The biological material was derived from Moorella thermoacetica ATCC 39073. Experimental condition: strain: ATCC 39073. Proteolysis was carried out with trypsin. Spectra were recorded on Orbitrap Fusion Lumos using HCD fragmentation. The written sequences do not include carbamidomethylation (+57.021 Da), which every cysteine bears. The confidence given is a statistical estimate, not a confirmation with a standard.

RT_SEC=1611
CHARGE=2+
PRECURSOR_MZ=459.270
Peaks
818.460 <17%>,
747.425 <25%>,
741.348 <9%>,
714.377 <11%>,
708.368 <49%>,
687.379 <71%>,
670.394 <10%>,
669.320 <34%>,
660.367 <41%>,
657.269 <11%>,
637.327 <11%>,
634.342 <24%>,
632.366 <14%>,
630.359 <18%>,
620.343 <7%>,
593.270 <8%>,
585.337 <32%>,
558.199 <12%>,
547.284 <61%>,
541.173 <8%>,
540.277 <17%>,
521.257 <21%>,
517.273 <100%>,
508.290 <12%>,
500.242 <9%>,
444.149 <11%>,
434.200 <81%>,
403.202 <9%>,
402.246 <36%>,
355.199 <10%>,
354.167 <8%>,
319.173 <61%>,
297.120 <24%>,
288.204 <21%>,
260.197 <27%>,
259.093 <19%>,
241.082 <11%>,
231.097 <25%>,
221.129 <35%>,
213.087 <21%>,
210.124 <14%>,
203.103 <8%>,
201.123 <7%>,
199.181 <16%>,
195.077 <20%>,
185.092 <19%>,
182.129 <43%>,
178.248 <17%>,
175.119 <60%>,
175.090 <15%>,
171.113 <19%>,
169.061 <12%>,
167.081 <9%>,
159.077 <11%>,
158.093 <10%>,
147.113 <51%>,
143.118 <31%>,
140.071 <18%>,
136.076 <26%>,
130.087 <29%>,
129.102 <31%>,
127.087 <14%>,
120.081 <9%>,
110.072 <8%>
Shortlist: {"VAILTASDK": "fairly high, 90%"}
Modified residues: none; Cleavages seen: 5 of 8; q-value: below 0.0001; Order taken from the database: T5-D8
Matched peaks:
ion	m/z
y1-H2O	129.10
y1-NH3	130.09
a2	143.12
y1	147.11
b2	171.11
y5	521.26
y6	634.34
y7	747.43
y8	818.46
Another precursor seems to contribute: ETGLDNIR, charge 2, m/z 459.24; its peaks: y1 175.12, b2 231.10, y2 288.20, y3 402.25, y4 517.27, y5 630.36, y6 687.38